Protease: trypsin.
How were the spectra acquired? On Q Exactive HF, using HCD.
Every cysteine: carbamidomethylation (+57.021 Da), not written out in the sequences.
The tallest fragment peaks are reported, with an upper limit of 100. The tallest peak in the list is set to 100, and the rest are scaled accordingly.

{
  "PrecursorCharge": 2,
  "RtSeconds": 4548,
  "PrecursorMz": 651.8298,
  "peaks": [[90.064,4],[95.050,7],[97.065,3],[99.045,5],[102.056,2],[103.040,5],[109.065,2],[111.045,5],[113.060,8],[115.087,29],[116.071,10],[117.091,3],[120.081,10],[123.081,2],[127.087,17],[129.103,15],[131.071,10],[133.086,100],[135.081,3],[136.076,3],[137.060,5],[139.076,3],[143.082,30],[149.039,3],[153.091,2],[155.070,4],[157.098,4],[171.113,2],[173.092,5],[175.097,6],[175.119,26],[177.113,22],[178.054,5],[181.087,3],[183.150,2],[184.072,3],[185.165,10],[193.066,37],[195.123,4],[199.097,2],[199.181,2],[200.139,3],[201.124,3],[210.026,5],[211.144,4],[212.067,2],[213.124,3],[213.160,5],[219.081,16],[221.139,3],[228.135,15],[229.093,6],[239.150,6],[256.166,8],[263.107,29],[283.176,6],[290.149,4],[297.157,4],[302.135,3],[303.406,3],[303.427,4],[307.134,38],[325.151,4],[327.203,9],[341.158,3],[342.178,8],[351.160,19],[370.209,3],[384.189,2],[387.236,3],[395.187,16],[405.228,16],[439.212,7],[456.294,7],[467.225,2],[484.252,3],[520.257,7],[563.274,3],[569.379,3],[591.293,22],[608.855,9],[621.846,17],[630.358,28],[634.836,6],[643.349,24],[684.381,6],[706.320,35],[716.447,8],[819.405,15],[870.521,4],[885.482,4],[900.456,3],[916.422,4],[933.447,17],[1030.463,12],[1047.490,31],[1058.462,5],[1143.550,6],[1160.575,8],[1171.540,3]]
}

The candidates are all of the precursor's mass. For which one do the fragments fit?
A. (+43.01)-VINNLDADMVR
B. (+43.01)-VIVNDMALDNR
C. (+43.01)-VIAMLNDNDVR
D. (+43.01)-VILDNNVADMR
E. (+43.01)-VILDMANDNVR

A = (+43.01)-VINNLDADMVR.

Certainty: 90%
Peak assignments:
| m/z | ion |
|---|---|
| 175.119 | y1 |
| 405.228 | y3 |
| 520.257 | y4 |
| 591.293 | y5 |
| 706.320 | y6 |
| 819.405 | y7 |
| 933.447 | y8 |
| 467.225 | y8++ |
| 1047.490 | y9 |
| 1160.575 | y10 |
| 143.082 | b1 |
| 256.166 | b2 |
| 370.209 | b3 |
| 484.252 | b4 |
| 916.422 | y8-NH3 |
| 1030.463 | y9-NH3 |
| 1143.550 | y10-NH3 |
| 115.087 | a1 |
| 342.178 | int. INN |